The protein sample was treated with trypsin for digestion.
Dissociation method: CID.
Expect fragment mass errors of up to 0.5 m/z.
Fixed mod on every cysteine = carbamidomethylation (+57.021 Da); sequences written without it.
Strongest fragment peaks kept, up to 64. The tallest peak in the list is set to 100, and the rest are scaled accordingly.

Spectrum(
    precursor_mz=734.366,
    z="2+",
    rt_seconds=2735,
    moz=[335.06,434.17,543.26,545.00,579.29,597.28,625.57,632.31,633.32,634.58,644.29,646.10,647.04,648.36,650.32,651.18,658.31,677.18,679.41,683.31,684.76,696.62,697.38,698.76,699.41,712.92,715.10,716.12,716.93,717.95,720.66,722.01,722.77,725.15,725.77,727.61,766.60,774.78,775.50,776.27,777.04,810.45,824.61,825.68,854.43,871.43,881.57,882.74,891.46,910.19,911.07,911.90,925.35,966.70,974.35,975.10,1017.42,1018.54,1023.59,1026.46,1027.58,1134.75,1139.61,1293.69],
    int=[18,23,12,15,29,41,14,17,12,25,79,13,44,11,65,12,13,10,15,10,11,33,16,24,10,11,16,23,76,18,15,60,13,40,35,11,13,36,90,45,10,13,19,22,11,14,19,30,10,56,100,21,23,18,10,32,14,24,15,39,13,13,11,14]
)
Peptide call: ISQLTDNVYVCR (high)
PTMs: only the fixed ones
Explained intensity: 22%
Bonds covered: 9 of 11
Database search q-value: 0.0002
Neutral mass: 1466.717 Da
Fragment ions: y2 335.06; y3 434.17; b5 543.26; y4-H2O 579.29; y4 597.28; y10^2 634.58; b6 658.31; prec-H2O^2 725.15; y6 810.45; b8-NH3 854.43; b8 871.43; y7 925.35; b9-NH3 1017.42; y8 1026.46; y8 iso1 1027.58; y9 1139.61; b11 1293.69